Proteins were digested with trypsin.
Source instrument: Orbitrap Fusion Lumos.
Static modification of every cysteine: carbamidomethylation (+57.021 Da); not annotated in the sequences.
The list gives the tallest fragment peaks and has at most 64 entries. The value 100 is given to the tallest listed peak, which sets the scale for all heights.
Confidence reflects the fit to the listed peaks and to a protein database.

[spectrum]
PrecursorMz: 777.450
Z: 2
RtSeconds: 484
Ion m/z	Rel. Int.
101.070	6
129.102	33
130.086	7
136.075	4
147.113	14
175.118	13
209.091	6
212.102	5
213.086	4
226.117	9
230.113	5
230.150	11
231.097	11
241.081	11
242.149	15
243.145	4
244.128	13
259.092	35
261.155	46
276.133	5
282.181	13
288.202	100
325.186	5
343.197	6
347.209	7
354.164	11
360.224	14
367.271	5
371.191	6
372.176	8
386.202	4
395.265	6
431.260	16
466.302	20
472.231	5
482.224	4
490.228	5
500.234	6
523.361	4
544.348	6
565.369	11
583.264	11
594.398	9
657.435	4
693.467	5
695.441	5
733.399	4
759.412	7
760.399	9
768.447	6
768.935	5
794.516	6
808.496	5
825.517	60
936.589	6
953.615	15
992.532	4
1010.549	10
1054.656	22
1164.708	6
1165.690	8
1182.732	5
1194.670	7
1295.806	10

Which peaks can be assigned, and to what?
101.070 [immonium Q]; 129.102 [y1-H2O]; 130.086 [y1-NH3]; 147.113 [y1]; 212.102 [internal-QT-H2O]; 230.113 [internal-QT]; 230.150 [internal-TK]; 231.097 [a2]; 241.081 [b2-H2O]; 242.149 [internal-LQ]; 243.145 [y2-H2O]; 244.128 [y2-NH3]; 259.092 [b2]; 261.155 [y2]; 282.181 [internal-PAL]; 343.197 [y3-NH3]; 354.164 [b3-H2O]; 360.224 [y3]; 371.191 [internal-ELQ]; 372.176 [b3]; 395.265 [internal-PALL]; 431.260 [y4]; 466.302 [internal-PALLA]; 482.224 [b4-H2O]; 500.234 [b4]; 544.348 [y5]; 565.369 [internal-PALLAV]; 657.435 [y6]; 768.447 [parent-H2O++]; 768.935 [parent-NH3++]; 808.496 [y8-NH3]; 825.517 [y8]; 936.589 [y9-NH3]; 953.615 [y9]; 992.532 [b9-H2O]; 1010.549 [b9]; 1054.656 [y10]; 1164.708 [y11-H2O]; 1165.690 [y11-NH3]; 1194.670 [b11]; 1295.806 [y12]

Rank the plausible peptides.
EELQTKPALLAVNK
Confidence in the match: 99%
Close rivals: none in contention